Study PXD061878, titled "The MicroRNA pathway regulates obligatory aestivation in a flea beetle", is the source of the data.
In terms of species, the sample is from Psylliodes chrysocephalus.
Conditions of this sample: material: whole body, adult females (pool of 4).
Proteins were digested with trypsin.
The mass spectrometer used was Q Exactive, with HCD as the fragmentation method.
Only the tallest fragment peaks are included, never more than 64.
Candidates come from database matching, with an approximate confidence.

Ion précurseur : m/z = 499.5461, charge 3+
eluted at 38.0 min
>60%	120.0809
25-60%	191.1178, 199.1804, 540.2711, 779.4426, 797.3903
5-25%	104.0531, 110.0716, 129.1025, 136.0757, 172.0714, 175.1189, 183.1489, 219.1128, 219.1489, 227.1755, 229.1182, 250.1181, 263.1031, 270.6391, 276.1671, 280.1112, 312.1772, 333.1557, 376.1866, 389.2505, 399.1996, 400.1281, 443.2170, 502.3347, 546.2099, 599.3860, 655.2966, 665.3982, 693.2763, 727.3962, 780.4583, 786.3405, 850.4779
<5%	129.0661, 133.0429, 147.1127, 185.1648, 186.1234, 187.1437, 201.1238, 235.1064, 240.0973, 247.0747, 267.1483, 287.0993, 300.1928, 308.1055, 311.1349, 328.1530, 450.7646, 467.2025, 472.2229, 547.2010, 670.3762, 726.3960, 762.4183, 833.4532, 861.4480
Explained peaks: y1 = 175.1189, y2 = 312.1772, y3 = 443.2170, y4 = 540.2711, y4++ = 270.6391, y5 = 655.2966, y5++ = 328.1530, y6 = 786.3405, y7++ = 467.2025, b2-NH3 = 240.0973, b3-NH3 = 400.1281, b4-H2O = 546.2099, b4-NH3 = 547.2010, b5-H2O = 693.2763, imm(M) = 104.0531, imm(H) = 110.0716, imm(F) = 120.0809, imm(C(cam)) = 133.0429
Rank 1: QQC[+57.0215]FFMDPMHR [99%]
Molecular formula: C64H93N19O17S3 | Precursor error: +0.4 ppm | Matched intensity: 39% | Backbone bonds with an ion: 7 of 10 | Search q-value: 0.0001 | Protein match: Uncharacterized protein (PSYICH_LOCUS14928, A0A9P0GMS7) | Organism: Psylliodes chrysocephalus | Observed mass: 1495.616 Da
Probably co-isolated: FANYLLTR/2 at m/z 499.28, with b2 = 219.1128, y2 = 276.1671, b3 = 333.1557, y3 = 389.2505, y4 = 502.3347, y5 = 665.3982, y6 = 779.4426, y7 = 850.4779